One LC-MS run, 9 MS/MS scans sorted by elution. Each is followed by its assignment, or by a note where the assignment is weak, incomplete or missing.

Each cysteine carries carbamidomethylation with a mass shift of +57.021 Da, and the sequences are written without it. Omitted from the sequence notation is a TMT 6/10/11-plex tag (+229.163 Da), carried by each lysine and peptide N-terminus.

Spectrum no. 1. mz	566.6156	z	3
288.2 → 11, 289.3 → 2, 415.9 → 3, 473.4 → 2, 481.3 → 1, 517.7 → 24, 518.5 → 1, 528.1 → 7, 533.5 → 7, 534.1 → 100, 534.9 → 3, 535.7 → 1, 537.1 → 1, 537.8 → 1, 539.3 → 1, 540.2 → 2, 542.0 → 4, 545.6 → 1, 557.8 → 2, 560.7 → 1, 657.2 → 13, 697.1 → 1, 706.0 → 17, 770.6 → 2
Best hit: QPSIAS[+79.9663]QHHDIR
Confidence: 70%
Could also be: QPS[+79.9663]IASQHHDIR 20%
The fragments leave the site open.
Organism: Mus musculus
Peak labels (best match):
- 288.2: y(2)
- 534.1: p-H3PO4^3+
- 657.2: b(10)-H3PO4^2+
- 706.0: b(10)^2+

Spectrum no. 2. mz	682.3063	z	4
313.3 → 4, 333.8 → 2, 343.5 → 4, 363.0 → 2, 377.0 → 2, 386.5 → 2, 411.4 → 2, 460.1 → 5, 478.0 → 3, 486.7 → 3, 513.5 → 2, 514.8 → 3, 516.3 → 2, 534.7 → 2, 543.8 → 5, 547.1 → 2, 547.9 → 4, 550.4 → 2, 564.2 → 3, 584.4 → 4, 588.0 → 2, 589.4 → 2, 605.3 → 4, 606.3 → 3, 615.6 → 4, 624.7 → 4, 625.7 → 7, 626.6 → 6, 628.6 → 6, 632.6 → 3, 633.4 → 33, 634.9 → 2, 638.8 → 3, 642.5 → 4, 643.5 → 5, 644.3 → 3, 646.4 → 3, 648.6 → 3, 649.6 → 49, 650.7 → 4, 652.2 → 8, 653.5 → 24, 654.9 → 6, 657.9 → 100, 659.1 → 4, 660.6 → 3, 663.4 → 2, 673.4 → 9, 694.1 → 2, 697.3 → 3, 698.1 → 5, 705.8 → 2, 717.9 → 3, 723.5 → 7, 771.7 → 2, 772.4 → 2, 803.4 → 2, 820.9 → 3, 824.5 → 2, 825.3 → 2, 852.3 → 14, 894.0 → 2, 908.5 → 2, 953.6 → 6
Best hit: DDSHSAEDS[+79.9663]EDEKDDHK
Confidence: 85%
Could also be: DDSHS[+79.9663]AEDSEDEKDDHK 10%
The fragments leave the site open.
Calculated monoisotopic mass: 2725.1961 Da; Organism: Mus musculus
Peak labels (best match):
- 460.1: b(2)
- 547.1: b(3)
- 657.9: p-H3PO4^4+
- 673.4: y(7)^2+

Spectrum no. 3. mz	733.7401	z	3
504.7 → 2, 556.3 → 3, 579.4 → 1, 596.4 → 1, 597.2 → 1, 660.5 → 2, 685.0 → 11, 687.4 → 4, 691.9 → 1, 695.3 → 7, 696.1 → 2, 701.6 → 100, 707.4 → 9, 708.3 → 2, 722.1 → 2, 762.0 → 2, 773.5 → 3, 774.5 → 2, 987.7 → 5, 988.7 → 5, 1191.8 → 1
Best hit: TRS[+79.9663]PEQPGTKPPLPR
Confidence: 80%
Could also be: T[+79.9663]RSPEQPGTKPPLPR 10%
The fragments leave the site open.
Organism: Mus musculus
Peak labels (best match):
- 556.3: b(3)-H3PO4
- 701.6: p-H3PO4^3+
- 773.5: y(12)^2+
- 1191.8: y(9)

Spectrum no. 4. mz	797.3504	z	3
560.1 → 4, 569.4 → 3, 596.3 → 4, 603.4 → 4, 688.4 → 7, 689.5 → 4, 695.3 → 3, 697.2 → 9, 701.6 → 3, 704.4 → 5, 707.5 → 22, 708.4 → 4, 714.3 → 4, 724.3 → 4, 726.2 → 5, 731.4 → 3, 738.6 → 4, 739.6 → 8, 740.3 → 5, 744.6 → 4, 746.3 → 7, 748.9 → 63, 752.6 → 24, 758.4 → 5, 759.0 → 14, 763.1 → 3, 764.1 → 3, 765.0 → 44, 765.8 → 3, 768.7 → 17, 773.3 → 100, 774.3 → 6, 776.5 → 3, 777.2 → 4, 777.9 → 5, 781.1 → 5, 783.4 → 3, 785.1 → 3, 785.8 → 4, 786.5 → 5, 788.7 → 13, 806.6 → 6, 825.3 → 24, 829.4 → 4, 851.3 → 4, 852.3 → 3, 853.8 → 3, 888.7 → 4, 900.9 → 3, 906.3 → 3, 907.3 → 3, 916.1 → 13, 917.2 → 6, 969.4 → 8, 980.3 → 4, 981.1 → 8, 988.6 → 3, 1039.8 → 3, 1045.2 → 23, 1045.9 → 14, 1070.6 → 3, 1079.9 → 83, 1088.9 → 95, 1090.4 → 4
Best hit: AAQS[+79.9663]PQQHSSGDPTEEESPV
Confidence: 30%
Could also be: AAQSPQQHSS[+79.9663]GDPTEEESPV 25%; AAQSPQQHS[+79.9663]SGDPTEEESPV 15%; AAQSPQQHSSGDPT[+79.9663]EEESPV 10%
The fragments leave the site open.
Peak labels (best match):
- 569.4: b(4)-H3PO4
- 752.6: b(12)^2+
- 765.0: p-H3PO4^3+
- 916.1: b(15)^2+
- 1045.2: b(17)^2+
- 1045.9: y(19)^2+
- 1088.9: b(18)^2+

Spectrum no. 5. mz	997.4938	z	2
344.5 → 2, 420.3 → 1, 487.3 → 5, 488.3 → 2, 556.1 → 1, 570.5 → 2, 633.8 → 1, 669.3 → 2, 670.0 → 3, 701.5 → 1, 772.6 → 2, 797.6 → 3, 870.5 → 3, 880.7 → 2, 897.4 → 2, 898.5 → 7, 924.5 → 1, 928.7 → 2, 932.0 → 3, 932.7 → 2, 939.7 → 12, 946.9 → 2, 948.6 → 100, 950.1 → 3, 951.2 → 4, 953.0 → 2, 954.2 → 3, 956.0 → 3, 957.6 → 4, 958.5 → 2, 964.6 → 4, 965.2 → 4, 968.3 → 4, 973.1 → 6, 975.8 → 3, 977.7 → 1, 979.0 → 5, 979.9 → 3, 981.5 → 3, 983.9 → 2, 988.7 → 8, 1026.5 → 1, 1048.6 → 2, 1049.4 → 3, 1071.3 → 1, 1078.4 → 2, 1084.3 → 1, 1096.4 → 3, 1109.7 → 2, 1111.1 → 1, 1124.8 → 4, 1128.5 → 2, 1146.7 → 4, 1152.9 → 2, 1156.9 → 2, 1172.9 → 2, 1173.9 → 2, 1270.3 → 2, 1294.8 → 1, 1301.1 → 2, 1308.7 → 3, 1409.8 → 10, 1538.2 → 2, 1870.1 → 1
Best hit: NILVQTPESES[+79.9663]PQSR
Confidence: 90%
Could also be: NILVQTPES[+79.9663]ESPQSR 10%
The fragments leave the site open.
Calculated monoisotopic mass: 1992.9720 Da; Organism: Mus musculus
Peak labels (best match):
- 487.3: y(4)
- 488.3: y(4) iso1
- 570.5: b(3)
- 772.6: y(7)-H3PO4
- 797.6: b(5)
- 898.5: b(6)
- 948.6: p-H3PO4^2+
- 981.5: y(8)-H2O
- 988.7: p-H2O^2+
- 1096.4: y(9)
- 1124.8: b(8)
- 1308.7: y(11)-NH3
- 1409.8: b(11)-H3PO4

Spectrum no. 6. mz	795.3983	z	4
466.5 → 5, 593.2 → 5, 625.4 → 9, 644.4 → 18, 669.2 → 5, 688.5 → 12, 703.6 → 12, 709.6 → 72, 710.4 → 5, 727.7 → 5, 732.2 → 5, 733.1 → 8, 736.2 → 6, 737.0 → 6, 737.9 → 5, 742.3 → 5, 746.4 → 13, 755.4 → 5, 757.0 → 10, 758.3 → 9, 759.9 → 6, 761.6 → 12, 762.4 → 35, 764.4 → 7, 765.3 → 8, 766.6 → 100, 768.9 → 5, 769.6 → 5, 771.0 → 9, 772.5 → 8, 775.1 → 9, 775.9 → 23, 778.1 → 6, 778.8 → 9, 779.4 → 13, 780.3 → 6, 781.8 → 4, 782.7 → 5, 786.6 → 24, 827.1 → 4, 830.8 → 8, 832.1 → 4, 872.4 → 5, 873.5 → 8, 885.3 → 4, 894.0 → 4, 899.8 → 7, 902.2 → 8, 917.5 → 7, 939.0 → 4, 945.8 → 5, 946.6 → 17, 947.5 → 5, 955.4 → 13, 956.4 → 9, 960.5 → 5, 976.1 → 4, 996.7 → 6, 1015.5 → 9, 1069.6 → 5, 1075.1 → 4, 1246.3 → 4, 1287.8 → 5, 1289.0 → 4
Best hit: TPEDIST[+79.9663]PPEGTKPCLQTPVTSER
Confidence: 75%
Could also be: TPEDIS[+79.9663]TPPEGTKPCLQTPVTSER 5%
The fragments leave the site open.
Organism: Mus musculus
Peak labels (best match):
- 644.4: y(11)^2+ or a(4)
- 688.5: y(6)
- 709.6: y(17)^3+
- 771.0: p-H3PO4^4+
- 872.4: b(6)
- 873.5: y(13)^2+
- 902.2: y(14)^2+
- 917.5: y(8)
- 946.6: b(13)^2+
- 955.4: b(7)-H3PO4
- 956.4: b(7)-H3PO4 iso1
- 1015.5: y(16)^2+
- 1075.1: b(15)^2+
- 1287.8: y(11)
- 1289.0: y(11) iso1

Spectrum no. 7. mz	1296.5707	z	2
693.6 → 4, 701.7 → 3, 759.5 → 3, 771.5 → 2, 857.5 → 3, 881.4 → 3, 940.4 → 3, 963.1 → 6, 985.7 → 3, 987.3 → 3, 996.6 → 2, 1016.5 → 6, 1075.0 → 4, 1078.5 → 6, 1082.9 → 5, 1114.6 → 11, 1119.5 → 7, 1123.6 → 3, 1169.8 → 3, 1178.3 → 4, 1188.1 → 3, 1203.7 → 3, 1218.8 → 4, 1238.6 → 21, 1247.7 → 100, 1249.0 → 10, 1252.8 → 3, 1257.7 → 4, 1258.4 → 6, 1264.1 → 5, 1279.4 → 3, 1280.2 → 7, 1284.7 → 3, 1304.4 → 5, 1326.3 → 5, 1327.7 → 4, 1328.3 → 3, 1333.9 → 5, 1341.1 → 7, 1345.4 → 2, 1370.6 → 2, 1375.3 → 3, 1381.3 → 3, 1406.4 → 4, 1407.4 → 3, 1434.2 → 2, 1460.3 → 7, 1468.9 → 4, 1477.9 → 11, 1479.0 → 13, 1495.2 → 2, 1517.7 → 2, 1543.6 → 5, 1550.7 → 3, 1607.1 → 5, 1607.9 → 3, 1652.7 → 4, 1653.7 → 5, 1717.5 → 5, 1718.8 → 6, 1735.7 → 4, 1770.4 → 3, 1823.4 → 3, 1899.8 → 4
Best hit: ES[+79.9663]ESDQEPEEEIGMTSEK
Confidence: 50%
Could also be: ESES[+79.9663]DQEPEEEIGMTSEK 40%
The fragments leave the site open.
Organism: Mus musculus
Peak labels (best match):
- 693.6: y(4)
- 759.5: b(5)-H3PO4
- 857.5: b(5)
- 1016.5: b(7)-H3PO4
- 1114.6: b(7)
- 1123.6: y(8)
- 1247.7: p-H3PO4^2+
- 1252.8: y(9)
- 1479.0: y(11)
- 1607.9: y(12)
- 1899.8: b(14)

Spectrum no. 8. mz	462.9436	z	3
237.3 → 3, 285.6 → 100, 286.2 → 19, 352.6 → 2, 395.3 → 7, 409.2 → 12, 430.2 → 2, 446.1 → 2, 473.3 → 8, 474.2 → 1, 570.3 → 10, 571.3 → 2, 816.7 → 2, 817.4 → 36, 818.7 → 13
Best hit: LS[+79.9663]PPLPPK
Confidence: 90%
Could also be: none found
Calculated monoisotopic mass: 1385.8089 Da; Organism: Mus musculus
Peak labels:
- 237.3: y(2)^2+
- 285.6: y(3)^2+
- 352.6: b(4)^2+
- 409.2: b(5)^2+ or b(6)-H3PO4^2+
- 473.3: y(2)
- 474.2: y(2) iso1
- 570.3: y(3)
- 571.3: y(3) iso1
- 816.7: b(6)-H3PO4
- 817.4: b(5)

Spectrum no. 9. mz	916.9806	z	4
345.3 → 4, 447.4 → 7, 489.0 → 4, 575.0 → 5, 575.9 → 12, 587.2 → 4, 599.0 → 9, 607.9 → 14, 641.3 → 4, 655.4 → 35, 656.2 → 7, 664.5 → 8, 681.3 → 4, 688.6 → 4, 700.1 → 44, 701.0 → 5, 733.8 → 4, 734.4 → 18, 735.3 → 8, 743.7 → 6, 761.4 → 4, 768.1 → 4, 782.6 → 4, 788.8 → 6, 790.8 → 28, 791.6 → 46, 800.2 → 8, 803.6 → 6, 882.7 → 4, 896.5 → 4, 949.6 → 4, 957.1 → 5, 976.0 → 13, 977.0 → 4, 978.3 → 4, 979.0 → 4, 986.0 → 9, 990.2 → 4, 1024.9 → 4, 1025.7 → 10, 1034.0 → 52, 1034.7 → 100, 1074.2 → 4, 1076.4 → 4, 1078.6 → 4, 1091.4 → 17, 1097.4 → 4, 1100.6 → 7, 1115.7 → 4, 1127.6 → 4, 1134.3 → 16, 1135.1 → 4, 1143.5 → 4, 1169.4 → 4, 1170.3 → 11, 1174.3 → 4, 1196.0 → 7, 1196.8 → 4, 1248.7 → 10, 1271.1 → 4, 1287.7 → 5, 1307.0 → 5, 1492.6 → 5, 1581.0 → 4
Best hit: VAPLATTEDSLASIPFIDEPTS[+79.9663]PSIDLQAK
Confidence: 70%
Could also be: VAPLATTEDSLASIPFIDEPT[+79.9663]SPSIDLQAK 10%; VAPLATTEDSLASIPFIDEPTSPS[+79.9663]IDLQAK 5%
The fragments leave the site open.
Organism: Mus musculus
Peak labels (best match):
- 447.4: y(2)
- 607.9: b(10)^2+
- 664.5: b(11)^2+ or b(5)-NH3
- 681.3: b(5)
- 688.6: y(4)
- 700.1: b(12)^2+
- 782.6: b(6)
- 803.6: y(5)
- 986.0: y(15)^2+
- 1034.0: y(16)^2+
- 1127.6: b(9)
- 1134.3: y(18)^2+
- 1581.0: b(14)-H2O

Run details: Sample source (organism): Mus musculus. The study asks how striatal RasGRP1 contributes to L-DOPA-induced dyskinesia in a 6-hydroxydopamine lesioned mouse model of Parkinson disease. Striatum from wild type and RasGRP1 knockout mice treated with L-DOPA was analysed by TMT-labelled phosphoproteomics, with both genotypes multiplexed in each plex. Striatum lysed in RIPA, acetone precipitated, reduced/alkylated, trypsin digested, TMT labelled and pooled; phosphopeptides enriched with Fe-NTA; nanoLC on PepMap C18 (240 min gradient), Orbitrap Fusion SPS-MS3. Conditions of this sample: material: striatum; treatment: L-DOPA; extract: phosphopeptide enrichment (Fe-NTA). Enzyme used for proteolysis: trypsin. Peptides were fragmented with CID and the spectra were recorded on Orbitrap Fusion. The fragment scans are low resolution (about ±0.5 m/z).